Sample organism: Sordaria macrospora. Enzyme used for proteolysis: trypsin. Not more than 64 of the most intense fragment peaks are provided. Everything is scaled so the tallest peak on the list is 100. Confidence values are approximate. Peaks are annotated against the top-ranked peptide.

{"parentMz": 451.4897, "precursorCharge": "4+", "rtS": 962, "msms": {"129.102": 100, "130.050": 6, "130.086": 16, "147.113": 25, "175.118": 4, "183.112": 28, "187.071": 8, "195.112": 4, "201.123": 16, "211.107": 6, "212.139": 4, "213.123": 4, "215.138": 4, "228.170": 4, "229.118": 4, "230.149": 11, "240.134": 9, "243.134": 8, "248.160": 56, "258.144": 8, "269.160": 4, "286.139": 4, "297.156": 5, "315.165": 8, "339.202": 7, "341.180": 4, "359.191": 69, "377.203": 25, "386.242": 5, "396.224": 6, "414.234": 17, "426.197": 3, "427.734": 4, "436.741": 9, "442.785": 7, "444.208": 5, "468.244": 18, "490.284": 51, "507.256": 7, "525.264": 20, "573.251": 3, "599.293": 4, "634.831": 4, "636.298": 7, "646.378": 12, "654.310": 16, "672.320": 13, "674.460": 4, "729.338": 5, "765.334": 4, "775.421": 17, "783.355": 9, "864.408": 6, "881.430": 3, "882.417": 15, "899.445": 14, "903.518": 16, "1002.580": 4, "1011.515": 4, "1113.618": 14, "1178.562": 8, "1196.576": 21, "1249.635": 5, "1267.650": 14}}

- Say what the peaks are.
  129.102 (y1-18); 130.086 (y1-17); 147.113 (y1); 187.071 (internal EG); 201.123 (a2); 211.107 (b2-18); 215.138 (internal IE-28); 228.170 (internal VK); 229.118 (b2); 230.149 (y2-18); 240.134 (internal KE-18); 243.134 (internal IE); 248.160 (y2); 258.144 (internal KE); 286.139 (internal EGV); 297.156 (internal KEG-18); 315.165 (internal KEG); 339.202 (b3-18); 359.191 (y3-18); 377.203 (y3); 414.234 (internal VKEG); 444.208 (internal KEGE); 468.244 (b4-18); 490.284 (y4); 525.264 (b5-18); 599.293 (b11-17^2+); 646.378 (y6); 654.310 (b6-18); 672.320 (b6); 775.421 (y7); 783.355 (b7-18); 882.417 (b8-18); 903.518 (y8); 1002.580 (y9); 1113.618 (y10-18); 1196.576 (b11-18)

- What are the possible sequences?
  EVKEGEEVKEGVIETK
Confidence in the match: near certain

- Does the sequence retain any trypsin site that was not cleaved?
  Cleavage did not occur after K3 and K9; the total is 2.

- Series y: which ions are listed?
  y1, y2, y3, y4, y6, y7, y8 and y9.

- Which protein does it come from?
  Phospholipase/carboxylesterase/thioesterase domain-containing protein (SMACR_08347, A0A8S8ZPJ5), residues 171 to 186.

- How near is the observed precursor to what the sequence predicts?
  The calculated m/z equals 451.4900; accordingly, the error equals -0.7 ppm.